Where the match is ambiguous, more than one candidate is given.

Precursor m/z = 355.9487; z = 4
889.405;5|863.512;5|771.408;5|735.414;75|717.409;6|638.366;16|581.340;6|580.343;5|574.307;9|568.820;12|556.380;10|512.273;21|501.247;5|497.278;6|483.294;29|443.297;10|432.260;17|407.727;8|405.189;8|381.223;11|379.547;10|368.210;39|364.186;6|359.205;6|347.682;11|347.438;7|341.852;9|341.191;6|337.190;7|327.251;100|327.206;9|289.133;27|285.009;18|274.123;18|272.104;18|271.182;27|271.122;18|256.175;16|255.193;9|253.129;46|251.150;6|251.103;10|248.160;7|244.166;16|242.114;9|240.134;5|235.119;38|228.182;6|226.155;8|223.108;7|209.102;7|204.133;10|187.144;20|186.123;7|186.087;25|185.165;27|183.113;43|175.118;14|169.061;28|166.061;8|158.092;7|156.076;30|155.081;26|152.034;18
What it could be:
- GQVLC[Carbamidomethyl]KPGSIKPH (firm)
Molecular formula: C62H105N19O17S
Theoretical neutral mass: 1419.7657 Da
Intensity explained: 43%
Species: Cupriavidus metallidurans
Explained peaks:
156.076 y1
158.092 a2
169.061 b2-17
186.087 b2
235.119 y2-18
242.114 internal-PGS
253.129 y2
341.852 y9^3
359.205 y7-18^2
368.210 y7^2
379.547 y10^3
381.223 y3
432.260 y8^2
483.294 internal-PGSIK
501.247 internal-QVLC[Carbamidomethyl]
512.273 y9^2
568.820 y10^2
580.343 internal-PGSIKP
581.340 y5
638.366 y6
717.409 y7-18
735.414 y7
863.512 y8

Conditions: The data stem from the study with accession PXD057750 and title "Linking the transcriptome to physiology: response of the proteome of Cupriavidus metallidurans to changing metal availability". Sample from Cupriavidus metallidurans CH34. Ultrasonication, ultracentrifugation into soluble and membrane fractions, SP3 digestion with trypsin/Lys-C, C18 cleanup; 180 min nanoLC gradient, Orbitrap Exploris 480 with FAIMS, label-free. Conditions of this sample: medium: Tris-buffered mineral salt medium with sodium gluconate. Digestion: trypsin. Instrument and fragmentation method: Orbitrap Exploris 480, HCD.